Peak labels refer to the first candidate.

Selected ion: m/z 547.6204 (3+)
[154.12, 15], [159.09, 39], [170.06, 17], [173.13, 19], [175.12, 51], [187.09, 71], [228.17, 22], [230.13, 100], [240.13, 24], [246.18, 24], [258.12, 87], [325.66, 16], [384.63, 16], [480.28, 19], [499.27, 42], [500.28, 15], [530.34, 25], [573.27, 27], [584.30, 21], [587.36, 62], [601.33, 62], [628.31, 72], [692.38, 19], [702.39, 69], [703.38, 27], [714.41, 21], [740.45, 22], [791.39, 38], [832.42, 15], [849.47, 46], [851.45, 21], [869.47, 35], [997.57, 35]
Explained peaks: 246.18 (y2); 480.28 (y4); 869.47 (y7); 997.57 (y8); 692.38 (y11^2); 258.12 (b2); 228.17 (y2-H2O); 230.13 (a2); 573.27 (internal WEKE); 159.09 (Imm-W)
Candidate: AWAWEKEFISFVK
Probability correct: 99%
Modifications: none
Chemical formula: C82H113N17O19
Theoretical neutral mass: 1639.8399 Da
Mass error: -0.3 ppm
Matched intensity: 34%
Protein's organism: Mus musculus
Measured neutral mass: 1639.839 Da
Order not fixed by the main ion series: A1-W2, A3-E5, E7-I9, S10-F11, V12-K13

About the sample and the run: The sample is from Mus musculus. Cleavage enzyme: trypsin. Mass spectrometer Orbitrap Exploris 480, fragmentation HCD.